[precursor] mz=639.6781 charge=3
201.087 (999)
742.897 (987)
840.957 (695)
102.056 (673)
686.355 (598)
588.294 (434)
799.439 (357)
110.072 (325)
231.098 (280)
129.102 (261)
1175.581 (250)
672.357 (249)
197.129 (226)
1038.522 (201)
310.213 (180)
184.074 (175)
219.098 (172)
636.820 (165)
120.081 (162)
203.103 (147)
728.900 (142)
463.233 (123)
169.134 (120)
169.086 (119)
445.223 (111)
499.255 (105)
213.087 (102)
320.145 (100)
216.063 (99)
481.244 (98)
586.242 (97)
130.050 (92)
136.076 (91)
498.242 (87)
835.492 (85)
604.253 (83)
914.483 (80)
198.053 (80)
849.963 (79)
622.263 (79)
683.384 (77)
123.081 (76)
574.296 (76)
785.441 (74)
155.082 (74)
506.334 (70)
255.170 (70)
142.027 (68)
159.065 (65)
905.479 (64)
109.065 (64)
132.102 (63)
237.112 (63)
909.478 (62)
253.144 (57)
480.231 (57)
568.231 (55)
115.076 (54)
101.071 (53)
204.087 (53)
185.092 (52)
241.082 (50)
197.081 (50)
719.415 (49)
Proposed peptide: NELRVAPEEHPVLLTEA (secure)
Modified residues: none; Chemical formula: C84H137N23O28; Monoisotopic mass: 1916.0003 Da; Precursor error: +6.3 ppm; Matched intensity: 68%; Cleavages seen: 10 of 16; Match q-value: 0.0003; Measured neutral mass: 1916.012 Da
Explained peaks: 102.056 is Imm-E, 110.072 is Imm-H, 169.134 is PV-CO internal, 197.129 is PV internal, 201.087 is y2-H2O, 203.103 is TE-CO internal, 213.087 is TE-H2O internal, 219.098 is y2, 231.098 is TE internal, 310.213 is PVL internal, 320.145 is y3, 463.233 is EHPV internal, 588.294 is b10^2, 636.820 is b11^2, 683.384 is b6, 686.355 is b12^2, 742.897 is b13^2, 799.439 is b14^2, 840.957 is b15-H2O^2, 849.963 is b15^2, 905.479 is b16-H2O^2, 909.478 is b8, 914.483 is b16^2, 1038.522 is b9, 1175.581 is b10

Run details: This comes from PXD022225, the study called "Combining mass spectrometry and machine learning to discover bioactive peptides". The sample was obtained from Mus musculus. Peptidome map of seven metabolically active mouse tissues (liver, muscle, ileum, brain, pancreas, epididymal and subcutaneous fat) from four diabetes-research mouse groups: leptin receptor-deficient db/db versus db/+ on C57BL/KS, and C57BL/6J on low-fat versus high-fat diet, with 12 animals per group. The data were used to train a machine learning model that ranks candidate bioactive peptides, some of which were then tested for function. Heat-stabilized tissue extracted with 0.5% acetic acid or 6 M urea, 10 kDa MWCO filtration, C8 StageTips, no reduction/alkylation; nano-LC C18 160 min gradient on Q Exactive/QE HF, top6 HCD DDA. Sample details: material: brain; strain: C57BL/KS; genotype: Lepr db/+; health: lean control; time: age 15 weeks. Protease treatment was omitted before the peptides were measured. Fragmentation | HCD.